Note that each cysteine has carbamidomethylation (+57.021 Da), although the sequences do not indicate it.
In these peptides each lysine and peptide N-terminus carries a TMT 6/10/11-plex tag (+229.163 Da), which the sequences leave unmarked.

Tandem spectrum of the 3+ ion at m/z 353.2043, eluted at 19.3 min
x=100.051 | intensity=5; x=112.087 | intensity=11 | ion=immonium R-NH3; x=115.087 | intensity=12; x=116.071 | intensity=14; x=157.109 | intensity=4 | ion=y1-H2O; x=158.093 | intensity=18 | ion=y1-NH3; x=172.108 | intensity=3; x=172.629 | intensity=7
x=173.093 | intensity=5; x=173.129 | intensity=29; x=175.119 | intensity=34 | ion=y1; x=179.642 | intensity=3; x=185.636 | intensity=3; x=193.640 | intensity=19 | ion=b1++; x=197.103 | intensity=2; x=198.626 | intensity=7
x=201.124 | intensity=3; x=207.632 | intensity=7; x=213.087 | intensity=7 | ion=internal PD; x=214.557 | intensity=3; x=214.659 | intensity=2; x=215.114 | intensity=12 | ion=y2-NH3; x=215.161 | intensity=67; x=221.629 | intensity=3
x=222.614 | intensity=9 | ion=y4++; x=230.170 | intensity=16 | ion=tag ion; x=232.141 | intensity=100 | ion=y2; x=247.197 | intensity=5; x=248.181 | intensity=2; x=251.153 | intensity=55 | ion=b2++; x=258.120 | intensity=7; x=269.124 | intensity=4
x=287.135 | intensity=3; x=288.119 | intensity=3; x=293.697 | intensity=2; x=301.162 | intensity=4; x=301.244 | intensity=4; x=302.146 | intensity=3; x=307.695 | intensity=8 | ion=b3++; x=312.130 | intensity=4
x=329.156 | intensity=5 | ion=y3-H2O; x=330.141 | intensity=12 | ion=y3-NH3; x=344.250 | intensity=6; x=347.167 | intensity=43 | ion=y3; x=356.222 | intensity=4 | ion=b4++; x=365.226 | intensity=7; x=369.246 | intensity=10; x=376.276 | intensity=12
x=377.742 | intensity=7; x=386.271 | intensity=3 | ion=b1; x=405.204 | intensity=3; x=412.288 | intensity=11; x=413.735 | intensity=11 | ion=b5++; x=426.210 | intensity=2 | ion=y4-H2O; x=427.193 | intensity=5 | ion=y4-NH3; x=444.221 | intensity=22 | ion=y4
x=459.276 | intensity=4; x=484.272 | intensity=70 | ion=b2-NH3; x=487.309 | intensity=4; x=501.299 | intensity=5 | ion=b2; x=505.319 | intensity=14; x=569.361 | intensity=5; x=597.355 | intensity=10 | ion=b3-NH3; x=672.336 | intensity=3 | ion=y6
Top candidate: RDLPDGR
ID confidence: 99%
Calculated mass: 1056.5879 Da | Mass error: +3.0 ppm | Explained intensity: 62% | Source protein: Titin (Ttn, A2ASS6) | Residues: 28596-28602 | Measured neutral mass: 1056.591 Da

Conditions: Sample: Mus musculus. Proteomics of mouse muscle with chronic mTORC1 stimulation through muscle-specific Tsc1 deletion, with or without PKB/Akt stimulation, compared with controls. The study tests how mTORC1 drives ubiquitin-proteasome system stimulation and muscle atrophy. Recorded for this sample: material: skeletal muscle. The peptides come from proteins digested with trypsin. Run on Q Exactive HF.